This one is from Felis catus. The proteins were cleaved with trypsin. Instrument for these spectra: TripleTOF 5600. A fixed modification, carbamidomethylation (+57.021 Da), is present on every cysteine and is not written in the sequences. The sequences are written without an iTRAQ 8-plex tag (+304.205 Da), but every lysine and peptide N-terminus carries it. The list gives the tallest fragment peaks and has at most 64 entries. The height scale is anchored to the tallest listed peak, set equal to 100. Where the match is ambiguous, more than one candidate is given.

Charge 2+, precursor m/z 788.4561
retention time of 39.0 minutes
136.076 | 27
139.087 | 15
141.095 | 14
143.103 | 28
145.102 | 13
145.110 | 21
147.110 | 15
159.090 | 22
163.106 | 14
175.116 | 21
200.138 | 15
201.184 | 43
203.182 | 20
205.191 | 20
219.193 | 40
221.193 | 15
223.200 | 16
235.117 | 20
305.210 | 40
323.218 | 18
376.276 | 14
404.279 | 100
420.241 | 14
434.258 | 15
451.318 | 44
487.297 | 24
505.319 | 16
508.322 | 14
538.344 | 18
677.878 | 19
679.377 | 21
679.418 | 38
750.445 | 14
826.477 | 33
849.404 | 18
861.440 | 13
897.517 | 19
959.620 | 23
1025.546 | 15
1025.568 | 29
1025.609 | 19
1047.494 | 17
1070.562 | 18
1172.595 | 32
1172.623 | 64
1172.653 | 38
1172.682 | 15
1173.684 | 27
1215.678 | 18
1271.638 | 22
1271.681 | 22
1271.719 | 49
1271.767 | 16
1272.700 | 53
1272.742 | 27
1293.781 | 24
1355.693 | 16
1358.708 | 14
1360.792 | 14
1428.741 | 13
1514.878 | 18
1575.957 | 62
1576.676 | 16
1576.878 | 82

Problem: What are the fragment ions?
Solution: 175.12 = y1, 305.21 = intact tag, 404.28 = b1, 487.30 = y4, 679.42 = b4, 750.45 = b5, 826.48 = y7, 897.52 = y8, 1025.57 = y10, 1172.65 = y11

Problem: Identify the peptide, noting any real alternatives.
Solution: VFGAAPLENVVR, secure

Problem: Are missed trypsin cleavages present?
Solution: Missed sites: 0.